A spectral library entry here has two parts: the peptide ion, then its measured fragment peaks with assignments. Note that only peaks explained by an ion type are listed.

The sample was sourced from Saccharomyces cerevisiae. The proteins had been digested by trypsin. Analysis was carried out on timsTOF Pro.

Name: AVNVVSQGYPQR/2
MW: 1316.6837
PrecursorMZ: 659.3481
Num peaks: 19
214.116 3 int. VN
285.153 27 b3
313.188 11 int. VNV
356.228 36 a4
383.205 8 y3-NH3
384.222 48 b4
400.231 42 y3
467.742 4 y8++
483.285 17 b5
563.290 13 y4
574.291 12 y10++
620.311 43 y5
698.388 4 b7
748.372 28 y6
755.399 6 b8
835.404 100 y7
918.448 6 b9
934.470 60 y8
1147.576 11 y10
ID confidence: 0.99

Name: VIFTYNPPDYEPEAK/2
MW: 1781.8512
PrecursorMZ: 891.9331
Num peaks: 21
360.228 18 b3
443.263 46 b4-H2O
444.244 84 y4
461.274 39 b4
525.265 12 int. IFTY
526.230 23 int. FTYN
580.263 18 y10++
596.342 18 a5
602.244 17 int. PPDYE
606.325 52 b5-H2O
624.337 37 b5
710.382 13 a6
721.349 30 b6-NH3
738.380 100 b6
835.424 12 b7
948.427 20 y8
1045.483 89 y9
1159.536 41 y10
1322.580 11 y11
1570.703 41 y13
1666.755 12 y14-NH3
ID confidence: 0.99

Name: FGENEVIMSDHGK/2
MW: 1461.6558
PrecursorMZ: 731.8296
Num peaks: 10
543.252 36 y5
560.197 9 b5-NH3
577.219 19 b5
658.290 16 y12++
674.291 100 y6
723.319 57 prec-NH3++
787.371 93 y7
886.443 43 y8
1007.440 9 b9
1129.520 8 y10
ID confidence: 0.90

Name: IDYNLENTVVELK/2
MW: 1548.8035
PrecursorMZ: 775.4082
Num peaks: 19
228.135 13 int. NL
229.116 12 b2
389.238 25 y3
391.194 12 int. YNL
392.173 24 b3
393.140 21 int. DYN
488.303 10 y4
489.202 21 b4-NH3
506.220 79 int. DYNL
506.229 42 b4
587.372 58 y5
661.363 15 y11++
688.418 18 y6
748.347 58 b6
766.885 30 prec-NH3++
802.463 55 y7
931.505 55 y8
946.408 10 b8-NH3
1549.806 100 prec
ID confidence: 0.99

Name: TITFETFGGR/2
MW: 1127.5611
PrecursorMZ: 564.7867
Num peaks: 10
289.157 4 y3
298.175 3 b3-H2O
316.186 6 b3
436.229 7 y4
457.720 12 y8++
537.277 27 y5
666.318 60 y6
813.384 32 y7
896.424 8 y8-H2O
914.435 100 y8
ID confidence: 0.99